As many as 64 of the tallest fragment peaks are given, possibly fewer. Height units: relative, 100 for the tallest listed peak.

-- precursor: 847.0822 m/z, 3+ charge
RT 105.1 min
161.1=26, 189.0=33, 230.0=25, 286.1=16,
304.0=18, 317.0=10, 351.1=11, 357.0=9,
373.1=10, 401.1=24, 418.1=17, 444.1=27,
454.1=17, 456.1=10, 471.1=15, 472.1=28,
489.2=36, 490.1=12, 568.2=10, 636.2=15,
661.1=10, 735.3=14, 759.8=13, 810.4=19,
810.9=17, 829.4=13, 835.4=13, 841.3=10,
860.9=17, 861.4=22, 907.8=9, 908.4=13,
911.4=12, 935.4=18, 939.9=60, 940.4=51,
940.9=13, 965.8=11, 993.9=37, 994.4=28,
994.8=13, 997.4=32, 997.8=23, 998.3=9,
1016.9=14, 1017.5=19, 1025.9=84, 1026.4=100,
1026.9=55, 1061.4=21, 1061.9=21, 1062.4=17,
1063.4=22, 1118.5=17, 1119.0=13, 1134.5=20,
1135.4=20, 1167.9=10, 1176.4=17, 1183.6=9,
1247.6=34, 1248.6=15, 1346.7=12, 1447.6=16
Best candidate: TSDNAGDGTTTATVLAQSIVREGM[Oxidation]K
Certainty: 0.99
Modifications: oxidation on M24
Calculated mass: 2538.2232 Da
Error: +0.6 ppm
Share of listed intensity explained: 53%
Bonds covered: 18 of 24
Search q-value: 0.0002
Source protein: Chaperonin GroEL (groEL, Q0KDR7)
Organism: Cupriavidus necator
Precursor neutral mass: 2538.225 Da
Fragment assignments: 351.1 y3; 636.2 y5; 735.3 y6; 935.4 y8; 1063.4 y9; 1134.5 y10; 1247.6 y11; 1346.7 y12; 759.8 y14 2+; 810.4 y15 2+; 861.4 y16 2+; 911.4 y17 2+; 939.9 y18 2+; 997.4 y19 2+; 1026.4 y20 2+; 1061.9 y21 2+; 1118.5 y22 2+; 189.0 b2; 304.0 b3; 418.1 b4; 489.2 b5; 661.1 b7; 1016.9 y20-H2O 2+; 286.1 b3-H2O; 401.1 b4-NH3; 471.1 b5-H2O; 472.1 b5-NH3; 161.1 a2; 1176.4 b13-NH3 or y23 2+; 841.3 prec-H2O 3+; 490.1 b5 13C; 1248.6 y11 13C

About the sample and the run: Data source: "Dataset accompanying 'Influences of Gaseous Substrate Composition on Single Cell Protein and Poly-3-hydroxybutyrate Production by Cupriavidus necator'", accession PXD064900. The sample was obtained from Cupriavidus necator H16. Conditions of this sample: strain: H16 (ATCC 17699); material: cell pellet; medium: defined minimal medium DSM 55 modified. The peptides result from digestion with trypsin. These spectra were measured on Orbitrap Fusion Lumos. Fragment m/z values are accurate only to about 0.5.